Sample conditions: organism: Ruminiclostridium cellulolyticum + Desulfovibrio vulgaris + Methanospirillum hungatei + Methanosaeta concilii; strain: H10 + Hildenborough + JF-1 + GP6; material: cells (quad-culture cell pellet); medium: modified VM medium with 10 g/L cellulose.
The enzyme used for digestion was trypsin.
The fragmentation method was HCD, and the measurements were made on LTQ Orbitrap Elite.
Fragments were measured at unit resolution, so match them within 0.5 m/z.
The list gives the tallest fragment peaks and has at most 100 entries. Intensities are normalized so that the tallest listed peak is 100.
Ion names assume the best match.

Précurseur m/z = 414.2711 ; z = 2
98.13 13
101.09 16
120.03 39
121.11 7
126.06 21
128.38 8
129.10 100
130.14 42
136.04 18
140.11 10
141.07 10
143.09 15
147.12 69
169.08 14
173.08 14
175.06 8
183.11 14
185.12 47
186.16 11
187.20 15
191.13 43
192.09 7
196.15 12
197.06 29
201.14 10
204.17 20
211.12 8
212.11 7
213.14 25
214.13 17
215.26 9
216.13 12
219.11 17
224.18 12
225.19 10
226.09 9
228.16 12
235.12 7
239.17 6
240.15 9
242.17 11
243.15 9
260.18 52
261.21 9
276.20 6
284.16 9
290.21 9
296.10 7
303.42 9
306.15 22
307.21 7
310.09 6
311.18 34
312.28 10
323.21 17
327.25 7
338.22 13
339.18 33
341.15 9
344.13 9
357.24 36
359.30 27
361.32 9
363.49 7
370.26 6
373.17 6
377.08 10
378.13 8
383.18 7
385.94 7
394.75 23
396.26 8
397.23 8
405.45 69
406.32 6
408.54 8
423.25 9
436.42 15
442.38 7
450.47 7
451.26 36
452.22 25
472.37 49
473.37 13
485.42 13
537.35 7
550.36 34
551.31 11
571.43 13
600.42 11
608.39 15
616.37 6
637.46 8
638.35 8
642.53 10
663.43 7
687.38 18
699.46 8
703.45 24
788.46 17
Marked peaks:
101.09 a1
129.10 y1-18
147.12 y1
169.08 b2-17
242.17 y2-18
260.18 y2
338.22 b4-18
359.30 y3
405.45 precursor-18(2+)
451.26 b5-18
472.37 y4
473.37 y4 iso1
550.36 b6-18
642.53 y6
663.43 b7-18
699.46 y7
Assignment: QGGLLVIK [99%]
Modified residues: none
Molecular formula: C38H70N10O10
Monoisotopic mass: 826.5276 Da
Cleavages seen: 6 of 7
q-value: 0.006